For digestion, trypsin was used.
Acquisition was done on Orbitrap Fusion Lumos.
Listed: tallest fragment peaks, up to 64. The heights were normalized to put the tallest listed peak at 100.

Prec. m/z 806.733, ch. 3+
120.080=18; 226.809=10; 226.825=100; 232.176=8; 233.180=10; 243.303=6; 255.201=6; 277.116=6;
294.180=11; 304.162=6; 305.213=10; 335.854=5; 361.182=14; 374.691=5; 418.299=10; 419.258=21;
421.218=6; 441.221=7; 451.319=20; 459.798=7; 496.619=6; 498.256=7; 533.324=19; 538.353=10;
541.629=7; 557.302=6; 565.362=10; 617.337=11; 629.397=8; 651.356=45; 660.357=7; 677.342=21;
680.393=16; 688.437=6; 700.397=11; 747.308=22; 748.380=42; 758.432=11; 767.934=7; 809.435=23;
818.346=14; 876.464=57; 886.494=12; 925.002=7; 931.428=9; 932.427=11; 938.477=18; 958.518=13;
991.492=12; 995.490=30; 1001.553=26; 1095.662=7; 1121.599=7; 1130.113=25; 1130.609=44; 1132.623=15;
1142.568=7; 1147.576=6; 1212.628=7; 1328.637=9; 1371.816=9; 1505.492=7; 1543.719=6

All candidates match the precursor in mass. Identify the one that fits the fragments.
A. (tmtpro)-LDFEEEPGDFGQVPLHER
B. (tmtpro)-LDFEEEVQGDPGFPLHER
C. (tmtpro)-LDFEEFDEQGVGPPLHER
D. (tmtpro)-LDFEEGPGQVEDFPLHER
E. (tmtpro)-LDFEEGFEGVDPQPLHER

Option E, (tmtpro)-LDFEEGFEGVDPQPLHER.

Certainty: 99%
Labelled peaks: 304.162 is y2 | 441.221 is y3 | 651.356 is y5 | 876.464 is y7 | 991.492 is y8 | 1147.576 is y10 | 418.299 is b1 | 533.324 is b2 | 680.393 is b3 | 809.435 is b4 | 938.477 is b5 | 995.490 is b6 | 1142.568 is b7 | 1328.637 is b9 | 120.080 is Imm-F | 305.213 is intact tag
Probable co-eluting peptide: (tmtpro)-NPLEQYYLVQGGFK(tmtpro)R/3 at m/z 807.46, with 629.397 is b3 | 758.432 is b4 | 886.494 is b5 | 1095.662 is y7